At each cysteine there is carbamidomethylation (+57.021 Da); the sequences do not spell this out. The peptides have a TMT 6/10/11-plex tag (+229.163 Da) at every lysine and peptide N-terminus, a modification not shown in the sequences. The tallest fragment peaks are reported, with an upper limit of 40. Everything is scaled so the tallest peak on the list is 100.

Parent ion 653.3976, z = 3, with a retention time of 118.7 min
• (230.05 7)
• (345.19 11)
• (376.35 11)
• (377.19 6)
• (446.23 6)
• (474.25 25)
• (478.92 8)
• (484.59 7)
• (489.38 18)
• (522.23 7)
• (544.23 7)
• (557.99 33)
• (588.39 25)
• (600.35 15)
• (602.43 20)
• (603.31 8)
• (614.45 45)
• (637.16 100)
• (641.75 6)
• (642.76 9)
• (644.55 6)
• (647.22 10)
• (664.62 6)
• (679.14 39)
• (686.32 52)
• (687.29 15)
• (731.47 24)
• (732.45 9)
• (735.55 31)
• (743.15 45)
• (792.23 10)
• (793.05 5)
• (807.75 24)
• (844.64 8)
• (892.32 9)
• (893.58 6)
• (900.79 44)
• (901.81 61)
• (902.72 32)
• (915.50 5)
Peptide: DEPDKAIELLK, probability 0.99
Chemical formula: C80[13C]12H155N16[15N]3O26 | Theoretical neutral mass: 1957.1704 Da | Explained intensity: 67% | Bonds covered: 9 of 10 | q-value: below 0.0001 | Protein: Interferon-induced protein with tetratricopeptide repeats 2 (IFIT2, P09913) | Residues: 261-271 | Protein's organism: Homo sapiens
Labelled peaks:
• (230.05 7) [?]
• (345.19 11) [b1]
• (376.35 11) [y1]
• (377.19 6) [?]
• (446.23 6) [a2]
• (474.25 25) [b2]
• (478.92 8) [?]
• (484.59 7) [?]
• (489.38 18) [y2]
• (522.23 7) [b5²⁺]
• (544.23 7) [?]
• (557.99 33) [b6²⁺]
• (588.39 25) [?]
• (600.35 15) [?]
• (602.43 20) [y3]
• (603.31 8) [y3 M+1]
• (614.45 45) [b7²⁺]
• (637.16 100) [y7²⁺]
• (641.75 6) [?]
• (642.76 9) [?]
• (644.55 6) [?]
• (647.22 10) [?]
• (664.62 6) [?]
• (679.14 39) [b8²⁺]
• (686.32 52) [b4]
• (687.29 15) [b4 M+1]
• (731.47 24) [y4]
• (732.45 9) [y4 M+1]
• (735.55 31) [b9²⁺]
• (743.15 45) [y9²⁺]
• (792.23 10) [b10²⁺]
• (793.05 5) [?]
• (807.75 24) [y10²⁺]
• (844.64 8) [y5]
• (892.32 9) [?]
• (893.58 6) [?]
• (900.79 44) [?]
• (901.81 61) [?]
• (902.72 32) [?]
• (915.50 5) [y6]

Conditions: The sample was taken from Homo sapiens. Enzyme used for proteolysis: trypsin. The peptide ions were fragmented by CID; the mass spectrometer was Orbitrap Fusion. Fragment m/z values are accurate only to about 0.5.